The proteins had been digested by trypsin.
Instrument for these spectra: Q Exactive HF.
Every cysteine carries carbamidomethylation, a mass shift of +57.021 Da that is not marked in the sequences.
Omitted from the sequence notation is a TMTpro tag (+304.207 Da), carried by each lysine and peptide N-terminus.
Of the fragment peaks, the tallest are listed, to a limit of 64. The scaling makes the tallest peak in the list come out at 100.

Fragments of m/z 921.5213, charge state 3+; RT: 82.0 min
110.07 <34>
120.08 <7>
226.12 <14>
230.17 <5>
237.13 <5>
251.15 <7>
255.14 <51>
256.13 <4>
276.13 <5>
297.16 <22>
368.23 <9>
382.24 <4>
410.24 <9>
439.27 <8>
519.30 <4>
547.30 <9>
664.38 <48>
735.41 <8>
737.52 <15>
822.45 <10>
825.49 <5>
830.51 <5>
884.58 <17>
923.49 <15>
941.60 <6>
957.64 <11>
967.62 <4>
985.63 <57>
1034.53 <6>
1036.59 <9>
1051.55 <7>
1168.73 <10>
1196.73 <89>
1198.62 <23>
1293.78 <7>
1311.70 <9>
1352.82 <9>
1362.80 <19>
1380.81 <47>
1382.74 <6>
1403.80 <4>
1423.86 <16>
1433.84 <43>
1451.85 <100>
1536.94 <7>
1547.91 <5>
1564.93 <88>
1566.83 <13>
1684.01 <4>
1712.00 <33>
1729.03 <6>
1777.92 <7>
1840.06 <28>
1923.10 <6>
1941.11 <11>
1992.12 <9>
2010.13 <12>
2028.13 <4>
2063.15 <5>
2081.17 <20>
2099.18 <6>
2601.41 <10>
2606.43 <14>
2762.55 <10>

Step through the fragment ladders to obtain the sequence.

The precursor m/z of 921.5213 at charge 3+ translates to a neutral mass of 2761.542 Da.

Stepping through the y ions from the C-terminus, beginning from water plus a proton (19.018):
y2 255.14: +236.12 = perhaps H + V (order unknown)
y3 368.23: +113.09 = L/I
y4 439.27: +71.04 = A
y6 664.38: +225.11 = perhaps P + Q (order unknown)
y7 735.41: +71.03 = A
y8 822.45: +87.04 = S
y9 923.49: +101.04 = T
y10 1051.55: +128.06 = Q
y11 1198.62: +147.07 = F
y12 1311.70: +113.08 = L/I
y13 1382.74: +71.04 = A
y15 1566.83: +184.09 = perhaps P + S (order unknown)
y17 1777.92: +211.09 = perhaps N + P (order unknown)
Remainder from the last y ion to MH+: 984.63 = a stretch of undetermined residues

b series (read from the N-terminus; start 1.007, a proton):
b1 737.52: +736.51 = K(+304.21) with the terminal +304.21
b2 884.58: +147.06 = F
b3 985.63: +101.05 = T
b5 1196.73: +211.10 = perhaps N + P (order unknown)
b6 1293.78: +97.05 = P
b7 1380.81: +87.03 = S
b8 1451.85: +71.04 = A
b9 1564.93: +113.08 = L/I
b10 1712.00: +147.07 = F
b11 1840.06: +128.06 = Q
b12 1941.11: +101.05 = T
b13 2028.13: +87.02 = S
b14 2099.18: +71.05 = A

Sequence with mass gaps: KFT<gap 211.10>PSALFQTSA<gap 225.11>AL<gap 236.12>. Read L as L or I.

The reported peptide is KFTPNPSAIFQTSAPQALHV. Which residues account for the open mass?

PN weighs 211.096, for the gap of 211.10.
PQ weighs 225.111, for the gap of 225.11.
HV weighs 236.127, for the gap of 236.12.
Whole peptide: calculated 2761.541 Da, measured 2761.542.

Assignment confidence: 0.99
Ions assigned: 1451.85 = b8+, 1196.73 = b5+, 1564.93 = b9+, 985.63 = b3+, 255.14 = y2+, 664.38 = y6+, 1380.81 = b7+, 1433.84 = b8-H2O+, 110.07 = H immonium, 1712.00 = b10+, 1840.06 = b11+, 1198.62 = y11+, 297.16 = internal APQ, 2081.17 = b14-H2O+, 1362.80 = b7-H2O+, 884.58 = b2+, 1423.86 = a8+, 737.52 = b1+, 923.49 = y9+, 226.12 = internal PQ, 1566.83 = y15+, 2010.13 = b13-H2O+, 1941.11 = b12+, 957.64 = a3+, 822.45 = y8+, 1168.73 = a5+, 2762.55 = precursor+, 410.24 = internal PQAL, 1311.70 = y12+, 368.23 = y3+, 1352.82 = a7+, 547.30 = internal PQALH, 735.41 = y7+, 439.27 = y4+, 1777.92 = y17+, 1536.94 = a9+, 1051.55 = y10+, 120.08 = F immonium, 1293.78 = b6+, 251.15 = internal LH, 1382.74 = y13+, 1923.10 = b12-H2O+, 1034.53 = y10-NH3+, 2099.18 = b14+, 1547.91 = b9-NH3+, 276.13 = internal FQ, 237.13 = y2-H2O+, 967.62 = b3-H2O+, 1684.01 = a10+, 256.13 = internal PSA, 2028.13 = b13+